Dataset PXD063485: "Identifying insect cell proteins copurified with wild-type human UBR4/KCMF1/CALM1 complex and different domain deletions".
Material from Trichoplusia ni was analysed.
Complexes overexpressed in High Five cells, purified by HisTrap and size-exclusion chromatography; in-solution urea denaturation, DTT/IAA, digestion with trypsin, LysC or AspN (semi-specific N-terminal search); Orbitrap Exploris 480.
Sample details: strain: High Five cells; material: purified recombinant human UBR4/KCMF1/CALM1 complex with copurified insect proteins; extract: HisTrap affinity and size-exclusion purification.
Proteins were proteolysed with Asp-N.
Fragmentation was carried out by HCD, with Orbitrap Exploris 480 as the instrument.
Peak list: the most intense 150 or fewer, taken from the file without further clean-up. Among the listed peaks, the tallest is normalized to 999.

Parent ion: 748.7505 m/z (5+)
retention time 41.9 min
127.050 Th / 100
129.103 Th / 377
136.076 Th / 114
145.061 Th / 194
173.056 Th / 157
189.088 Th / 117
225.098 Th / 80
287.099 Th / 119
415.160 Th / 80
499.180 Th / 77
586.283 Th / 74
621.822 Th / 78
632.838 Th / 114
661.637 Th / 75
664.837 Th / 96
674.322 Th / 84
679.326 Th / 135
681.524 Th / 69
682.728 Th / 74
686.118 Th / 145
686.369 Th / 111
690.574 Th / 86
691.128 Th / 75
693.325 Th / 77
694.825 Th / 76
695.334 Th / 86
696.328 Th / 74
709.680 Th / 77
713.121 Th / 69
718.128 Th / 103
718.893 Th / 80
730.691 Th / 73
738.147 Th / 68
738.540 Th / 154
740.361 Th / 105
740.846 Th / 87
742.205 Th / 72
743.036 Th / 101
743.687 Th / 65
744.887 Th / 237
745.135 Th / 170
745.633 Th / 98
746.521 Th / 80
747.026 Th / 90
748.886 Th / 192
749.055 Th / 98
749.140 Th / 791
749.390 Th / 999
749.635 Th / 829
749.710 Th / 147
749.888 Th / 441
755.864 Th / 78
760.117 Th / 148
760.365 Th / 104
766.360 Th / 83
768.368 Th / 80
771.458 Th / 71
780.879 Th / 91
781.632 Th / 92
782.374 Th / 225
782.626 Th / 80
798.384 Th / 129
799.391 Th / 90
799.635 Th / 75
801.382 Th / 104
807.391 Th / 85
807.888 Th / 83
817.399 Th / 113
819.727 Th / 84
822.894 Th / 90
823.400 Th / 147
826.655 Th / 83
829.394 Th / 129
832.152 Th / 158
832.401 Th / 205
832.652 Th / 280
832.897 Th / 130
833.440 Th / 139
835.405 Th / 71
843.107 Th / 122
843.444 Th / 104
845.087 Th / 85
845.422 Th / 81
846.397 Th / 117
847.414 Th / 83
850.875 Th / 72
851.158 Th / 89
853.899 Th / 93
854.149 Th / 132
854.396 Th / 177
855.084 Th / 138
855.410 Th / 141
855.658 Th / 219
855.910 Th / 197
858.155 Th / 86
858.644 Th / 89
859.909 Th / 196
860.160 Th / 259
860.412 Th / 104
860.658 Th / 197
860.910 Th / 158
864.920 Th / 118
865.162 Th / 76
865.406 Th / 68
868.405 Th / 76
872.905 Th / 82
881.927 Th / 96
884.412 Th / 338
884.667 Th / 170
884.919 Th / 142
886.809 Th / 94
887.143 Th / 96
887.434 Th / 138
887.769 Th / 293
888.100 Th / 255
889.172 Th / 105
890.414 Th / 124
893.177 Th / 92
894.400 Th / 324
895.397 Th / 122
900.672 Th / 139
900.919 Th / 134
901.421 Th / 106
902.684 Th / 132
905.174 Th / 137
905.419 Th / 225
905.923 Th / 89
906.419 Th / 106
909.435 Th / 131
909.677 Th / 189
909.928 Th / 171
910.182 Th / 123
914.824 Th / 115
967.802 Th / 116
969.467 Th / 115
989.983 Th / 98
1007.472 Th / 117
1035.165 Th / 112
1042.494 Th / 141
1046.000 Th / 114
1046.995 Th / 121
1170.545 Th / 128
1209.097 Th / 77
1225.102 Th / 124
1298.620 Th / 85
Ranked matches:
#1 DGNQTTSHSSYITEKDNVAKHQQYINSRDQSTS	high, 90%
Chemical formula: C153H239N49O61
Error: +1.5 ppm
Bonds covered: 14 of 32
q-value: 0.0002
Source protein: Titin isoform X1 (LOC113495447, A0A7E5VNR1)
Location: 374-406
Precursor neutral mass: 3738.716 Da
Matched peaks: 693.325: y6+, 894.400: y8+ +NS, 1007.472: y9+ +I, 1170.545: y10+ +Y, 1298.620: y11+ +Q, 782.374: y13++ +HQ, 846.397: y14++ +K, 881.927: y15++ +A, 1046.000: y18++ +DNV, 740.361: y19+++ +K, 1225.102: y21++ +TE, 173.056: b2+ +DG, 287.099: b3+ +N, 415.160: b4+ +Q, 189.088: y2-H2O+, 872.905: y15-H2O++, 499.180: b5-NH3+, 145.061: a2+, 745.135: p-H2O^5, 136.076: imm Y, 895.397: y8+ isotope